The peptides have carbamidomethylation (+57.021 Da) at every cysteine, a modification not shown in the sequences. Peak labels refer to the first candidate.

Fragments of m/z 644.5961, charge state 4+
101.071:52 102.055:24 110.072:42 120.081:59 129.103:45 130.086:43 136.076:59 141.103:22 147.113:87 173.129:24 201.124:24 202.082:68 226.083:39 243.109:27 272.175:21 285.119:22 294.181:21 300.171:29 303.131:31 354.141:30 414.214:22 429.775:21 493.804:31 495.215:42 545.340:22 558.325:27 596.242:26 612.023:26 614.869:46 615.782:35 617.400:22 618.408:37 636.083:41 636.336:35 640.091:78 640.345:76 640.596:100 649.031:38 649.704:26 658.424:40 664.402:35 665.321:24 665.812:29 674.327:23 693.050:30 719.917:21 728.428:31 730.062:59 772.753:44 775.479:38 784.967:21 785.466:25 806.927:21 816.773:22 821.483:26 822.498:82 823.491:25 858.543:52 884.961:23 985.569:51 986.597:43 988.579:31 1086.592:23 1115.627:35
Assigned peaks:
  147.113 y1
  545.340 y4
  658.424 y5
  858.543 y7
  429.775 y7²⁺
  986.597 y8
  493.804 y8²⁺
  558.325 y9²⁺
  614.869 y10²⁺
  664.402 y11²⁺
  728.428 y12²⁺
  784.967 y13²⁺
  612.023 y15³⁺
  693.050 y17³⁺
  243.109 b2
  674.327 b11²⁺
  129.103 y1-H2O
  130.086 y1-NH3
  719.917 y12-NH3²⁺
  226.083 b2-NH3
  354.141 b3-NH3
  596.242 b5-H2O
  495.215 b8-H2O²⁺
  615.782 b10-H2O²⁺
  665.321 b11-H2O²⁺
  665.812 b11-NH3²⁺
  101.071 a1
  640.091 parent-H2O⁴⁺
  640.345 parent-NH3⁴⁺
  173.129 SI-CO internal
  201.124 SI internal
  102.055 immonium E
  110.072 immonium H
  640.596 parent-NH3⁴⁺ M+1
  785.466 y13²⁺ M+1
ID: QNQQDQHQIQVLEQSILRLEK - 99%
PTMs: none
Chemical formula: C109H183N35O37
Calculated monoisotopic mass: 2574.3514 Da
Mass error: +1.5 ppm
Bond coverage: 13 of 20
Measured neutral mass: 2574.355 Da
Stretches of unproven order: Q1-N2, D5-Q6, H7-Q8, S15-I16, R18-E20

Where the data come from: Taxon: Homo sapiens. The sample: method: Q Exactive, LC-MS/MS. Proteolytic enzyme: trypsin. Frag. method: HCD.